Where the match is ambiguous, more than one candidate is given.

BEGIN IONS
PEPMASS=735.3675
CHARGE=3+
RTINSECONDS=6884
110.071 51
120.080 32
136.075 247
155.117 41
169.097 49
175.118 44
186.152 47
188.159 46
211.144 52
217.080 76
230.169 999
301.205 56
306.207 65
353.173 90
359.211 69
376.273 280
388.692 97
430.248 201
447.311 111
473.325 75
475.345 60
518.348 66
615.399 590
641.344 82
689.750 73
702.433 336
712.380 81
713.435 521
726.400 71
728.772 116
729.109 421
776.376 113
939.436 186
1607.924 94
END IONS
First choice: [TMT6plex]-EAM[Oxidation]QAYSESLM[Oxidation]SPAAK[TMT6plex] (0.99)
Elemental formula: C88[13C]8H156N20[15N]2O32S2; Calculated monoisotopic mass: 2203.0907 Da; Matched intensity: 61%; Bonds covered: 9 of 15; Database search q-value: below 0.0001; Measured neutral mass: 2203.081 Da
Peak assignments: 376.27 = y1; 447.31 = y2; 518.35 = y3; 615.40 = y4; 702.43 = y5; 359.21 = b1; 430.25 = b2; 776.38 = b5; 939.44 = b6; 641.34 = b4-CH4SO; 712.38 = b5-CH4SO; 136.08 = imm(Y); 230.17 = tag ion

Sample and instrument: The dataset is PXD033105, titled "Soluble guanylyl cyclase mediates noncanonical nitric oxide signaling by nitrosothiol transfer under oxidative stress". The study's record names Mus musculus and Rattus norvegicus. Proteins were digested with trypsin. Data acquired on Q Exactive HF.